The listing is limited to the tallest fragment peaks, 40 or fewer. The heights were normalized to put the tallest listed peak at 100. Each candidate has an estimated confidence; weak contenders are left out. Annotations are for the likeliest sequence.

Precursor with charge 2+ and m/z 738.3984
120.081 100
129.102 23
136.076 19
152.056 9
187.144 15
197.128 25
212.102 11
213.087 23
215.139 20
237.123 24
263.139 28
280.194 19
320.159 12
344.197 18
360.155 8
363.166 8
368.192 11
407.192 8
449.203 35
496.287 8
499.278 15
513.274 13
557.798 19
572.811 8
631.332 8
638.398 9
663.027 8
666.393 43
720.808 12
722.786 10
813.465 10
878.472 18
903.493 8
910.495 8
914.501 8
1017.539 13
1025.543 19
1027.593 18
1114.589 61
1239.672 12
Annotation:
y2 237.123
y4 449.203
y9 903.493
y10 1017.539
y11 1114.589
y11^2+ 557.798
y12^2+ 631.332
b2 215.139
b9 914.501
b10 1027.593
b12 1239.672
b2-18 197.128
b3-18 344.197
a2 187.144
internal-PN 212.102
internal-PD 213.087
internal-PDF 360.155
internal-PNGV 368.192
internal-PNGVK 496.287
immonium F 120.081
Leading candidate: LTFPNGVKGLPDFA
Chance of being right: 99%
Mods: none
Share of listed intensity explained: 60%
Cleavages seen: 7 of 13
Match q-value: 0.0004
From protein: Peroxisomal 2,4-dienoyl-CoA reductase [(3E)-enoyl-CoA-producing] (DECR2, Q9NUI1)
Residues: 273-286
Precursor neutral mass: 1474.782 Da

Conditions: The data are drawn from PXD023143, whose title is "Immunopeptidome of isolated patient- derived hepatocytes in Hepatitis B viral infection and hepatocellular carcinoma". The biological source of the sample is Homo sapiens. Recorded for this sample: extract: HLA-I bound peptides (immunoprecipitation). The spectra come from peptides that were not subjected to protease digestion. How were the spectra acquired? On Orbitrap Fusion Lumos, using HCD.